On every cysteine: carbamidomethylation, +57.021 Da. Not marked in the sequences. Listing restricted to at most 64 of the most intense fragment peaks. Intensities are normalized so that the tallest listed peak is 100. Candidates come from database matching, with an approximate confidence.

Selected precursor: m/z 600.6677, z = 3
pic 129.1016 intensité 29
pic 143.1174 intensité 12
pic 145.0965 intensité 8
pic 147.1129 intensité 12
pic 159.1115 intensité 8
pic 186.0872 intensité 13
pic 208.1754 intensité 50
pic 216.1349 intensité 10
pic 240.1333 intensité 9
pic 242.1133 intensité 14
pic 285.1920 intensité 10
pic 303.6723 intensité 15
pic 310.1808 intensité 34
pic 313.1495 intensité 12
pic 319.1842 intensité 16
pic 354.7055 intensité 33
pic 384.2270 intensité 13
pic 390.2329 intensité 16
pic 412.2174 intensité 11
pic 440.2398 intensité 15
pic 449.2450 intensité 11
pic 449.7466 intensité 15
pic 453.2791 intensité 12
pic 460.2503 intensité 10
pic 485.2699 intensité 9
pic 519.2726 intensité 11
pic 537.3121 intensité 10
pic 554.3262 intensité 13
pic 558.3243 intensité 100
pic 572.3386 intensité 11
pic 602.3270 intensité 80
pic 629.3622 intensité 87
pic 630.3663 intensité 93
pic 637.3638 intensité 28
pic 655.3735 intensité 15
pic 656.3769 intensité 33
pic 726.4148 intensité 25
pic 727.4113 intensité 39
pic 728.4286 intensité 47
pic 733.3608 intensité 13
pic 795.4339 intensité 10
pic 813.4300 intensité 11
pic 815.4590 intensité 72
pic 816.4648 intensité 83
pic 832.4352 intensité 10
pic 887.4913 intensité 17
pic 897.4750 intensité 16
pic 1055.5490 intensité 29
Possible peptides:
  K[Methyl]AAPATTASTASVAPASGVK, 0.85
Precursor error: +1.3 ppm
Measured neutral mass: 1798.981 Da
Order not shown by the fragments: K1-A3, P4-A5, S9-A11, P15-A16, S17-V19
Marked peaks:
m/z 147.1129: y1
m/z 390.2329: y4
m/z 558.3243: y6
m/z 629.3622: y7
m/z 728.4286: y8
m/z 815.4590: y9
m/z 285.1920: b3
m/z 453.2791: b5
m/z 554.3262: b6
m/z 655.3735: b7
m/z 726.4148: b8
m/z 129.1016: y1-H2O
m/z 485.2699: y11-H2O²⁺
m/z 637.3638: b7-H2O
m/z 319.1842: b7-H2O²⁺
m/z 354.7055: b8-H2O²⁺
m/z 795.4339: b9-H2O
m/z 897.4750: b10-NH3
m/z 1055.5490: b12-NH3
m/z 240.1333: int. AAP
m/z 313.1495: int. PASG
m/z 412.2174: int. PASGV

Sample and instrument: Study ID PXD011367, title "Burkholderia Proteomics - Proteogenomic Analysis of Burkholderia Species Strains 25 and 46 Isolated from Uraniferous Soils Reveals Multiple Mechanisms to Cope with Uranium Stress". The sample comes from Burkholderia sp. H5.7(2011). Two Burkholderia strains isolated from uranium-contaminated soil were grown in microcosms with or without uranyl nitrate to study how they cope with uranium stress. Cell proteomes from treated and untreated cultures at day 1, the time of maximum uranium depletion, were compared by label-free shotgun proteomics alongside genome sequencing. Sample details: strain: SRS-46; genome: SAMN08567954; material: cells; treatment: uranyl nitrate; dose: 1000 µM uranium; time: 1 day; medium: 4 M medium with 0.04% yeast extract. The digesting enzyme was trypsin. Instrument: Q Exactive.